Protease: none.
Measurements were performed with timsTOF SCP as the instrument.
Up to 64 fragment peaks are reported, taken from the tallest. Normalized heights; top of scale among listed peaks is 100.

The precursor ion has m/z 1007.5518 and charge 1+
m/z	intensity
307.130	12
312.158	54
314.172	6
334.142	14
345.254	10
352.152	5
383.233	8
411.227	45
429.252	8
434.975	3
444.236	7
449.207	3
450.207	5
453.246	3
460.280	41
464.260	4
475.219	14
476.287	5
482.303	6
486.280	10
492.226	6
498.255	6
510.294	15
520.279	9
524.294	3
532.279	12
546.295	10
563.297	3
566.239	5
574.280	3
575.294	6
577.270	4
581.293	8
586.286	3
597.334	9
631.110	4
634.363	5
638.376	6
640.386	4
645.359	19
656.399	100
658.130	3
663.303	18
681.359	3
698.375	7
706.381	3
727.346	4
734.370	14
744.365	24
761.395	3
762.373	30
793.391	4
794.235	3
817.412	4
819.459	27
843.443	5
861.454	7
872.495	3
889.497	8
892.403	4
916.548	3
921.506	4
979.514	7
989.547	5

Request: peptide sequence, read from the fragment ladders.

Precursor record: m/z 1007.5518 | charge 1+ | neutral mass 1006.545 Da.

y ions, from the C-terminus, starting at water plus a proton (19.018):
y? 345.254: +326.236 = a gap, not read here
y? 460.280: +115.026 = D
y? 656.399: +196.119 = a gap consistent with P + V
y? 819.459: +163.060 = Y
Last y ion to whole peptide (MH+): 188.09 = a gap consistent with S + T

b series, read from the N-terminus, beginning at a proton (1.007):
b? 352.152: +351.145 = a gap, not read here
b? 449.207: +97.055 = P
b? 663.303: +214.096 = a gap consistent with D + V
b? 762.373: +99.070 = V
b? 861.454: +99.081 = V
MH+ - H2O - last b ion: 128.09 = K

The complement of y 460.280 lies 99.07 from b 449.207: V

These steps get as far as {188.09}YPVDVVK, leaving the gaps open.

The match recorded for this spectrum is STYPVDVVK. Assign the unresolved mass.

188.09 Da is ST, whose residues add up to 188.080.
Whole peptide: calculated 1006.534 Da, measured 1006.545.

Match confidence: 99%
Assignments:
* 312.158 = int. PVD
* 314.172 = int. VDV
* 345.254 = y3
* 352.152 = b3
* 411.227 = int. PVDV
* 449.207 = b4
* 460.280 = y4
* 475.219 = int. YPVD
* 510.294 = int. PVDVV
* 656.399 = y6
* 663.303 = b6
* 734.370 = a7
* 744.365 = b7-H2O
* 762.373 = b7
* 819.459 = y7
* 843.443 = b8-H2O
* 861.454 = b8
* 989.547 = prec-H2O